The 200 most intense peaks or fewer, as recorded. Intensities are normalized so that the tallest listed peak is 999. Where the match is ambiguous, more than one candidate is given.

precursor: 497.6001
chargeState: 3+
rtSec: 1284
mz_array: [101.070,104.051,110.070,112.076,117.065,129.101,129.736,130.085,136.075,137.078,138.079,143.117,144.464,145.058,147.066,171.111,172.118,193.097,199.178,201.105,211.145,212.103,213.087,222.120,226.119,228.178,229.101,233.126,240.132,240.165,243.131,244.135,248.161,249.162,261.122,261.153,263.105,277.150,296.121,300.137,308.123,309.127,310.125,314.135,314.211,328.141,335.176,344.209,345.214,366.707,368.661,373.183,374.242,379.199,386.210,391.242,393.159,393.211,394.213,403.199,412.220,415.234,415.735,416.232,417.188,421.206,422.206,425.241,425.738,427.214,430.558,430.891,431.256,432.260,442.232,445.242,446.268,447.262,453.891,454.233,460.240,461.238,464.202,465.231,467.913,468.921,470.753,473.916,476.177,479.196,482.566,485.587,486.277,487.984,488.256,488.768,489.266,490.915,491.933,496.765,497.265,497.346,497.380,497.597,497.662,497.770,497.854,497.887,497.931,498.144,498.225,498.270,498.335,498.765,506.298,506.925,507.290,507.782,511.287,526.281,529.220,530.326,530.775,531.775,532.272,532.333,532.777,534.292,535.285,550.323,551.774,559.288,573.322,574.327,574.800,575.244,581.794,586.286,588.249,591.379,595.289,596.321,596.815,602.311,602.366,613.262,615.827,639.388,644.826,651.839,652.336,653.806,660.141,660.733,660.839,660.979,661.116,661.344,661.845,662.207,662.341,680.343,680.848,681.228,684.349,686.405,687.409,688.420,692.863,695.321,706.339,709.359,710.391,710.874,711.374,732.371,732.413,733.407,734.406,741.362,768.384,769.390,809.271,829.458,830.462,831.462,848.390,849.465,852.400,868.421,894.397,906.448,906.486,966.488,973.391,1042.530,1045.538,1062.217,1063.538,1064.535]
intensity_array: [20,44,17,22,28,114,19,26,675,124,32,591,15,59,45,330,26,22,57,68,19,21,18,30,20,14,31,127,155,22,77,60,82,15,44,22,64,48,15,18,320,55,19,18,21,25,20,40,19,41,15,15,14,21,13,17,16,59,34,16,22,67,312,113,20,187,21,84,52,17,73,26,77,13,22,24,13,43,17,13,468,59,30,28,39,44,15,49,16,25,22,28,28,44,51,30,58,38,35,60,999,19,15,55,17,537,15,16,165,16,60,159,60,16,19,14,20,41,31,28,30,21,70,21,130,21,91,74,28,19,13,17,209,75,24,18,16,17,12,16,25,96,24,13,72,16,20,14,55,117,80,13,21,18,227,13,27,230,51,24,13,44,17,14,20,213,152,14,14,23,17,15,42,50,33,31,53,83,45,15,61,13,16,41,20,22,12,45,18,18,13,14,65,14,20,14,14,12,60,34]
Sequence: AVEKPPQTEHIEL
Estimated probability: 99%
Also possible: none found
Mods: none
Chemical formula: C66H107N17O22
Calculated mass: 1489.7777 Da
Explained intensity: 20%
Cleavages seen: 9 of 12
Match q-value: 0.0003
Precursor neutral mass: 1489.778 Da
Residues the ladder does not order: P6-E9
Peak identities:
Imm-Q: 101.070
Imm-H: 110.070
a2: 143.117
b2: 171.111
y2-H2O: 243.131
b7-H2O^2: 366.707
y12^3: 473.916
p^3: 497.597
b5-H2O: 507.290
y4: 511.287
y9^2: 532.272
y9^2 M+1: 532.777
b10^2: 559.288
y10^2: 596.321
b11^2: 615.827
y11-H2O^2: 651.839
y11-H2O^2 M+1: 652.336
y11^2: 660.839
y11^2 M+1: 661.344
y11^2 M+2: 661.845
y11^2 M+3: 662.341
b12^2: 680.343
b12^2 M+1: 680.848
y7-NH3: 852.400
y8: 966.488
y9-H2O: 1045.538
y9: 1063.538
y9 M+1: 1064.535

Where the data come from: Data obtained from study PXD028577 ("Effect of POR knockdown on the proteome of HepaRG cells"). Organism(s): Homo sapiens. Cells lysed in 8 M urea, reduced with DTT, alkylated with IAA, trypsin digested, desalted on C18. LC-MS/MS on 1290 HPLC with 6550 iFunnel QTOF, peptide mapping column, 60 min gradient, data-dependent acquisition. Sample conditions: strain: HepaRG; material: differentiated HepaRG cells; genotype: vector control. Cleaved with trypsin. Acquisition was done on 6550 iFunnel Q-TOF LC/MS.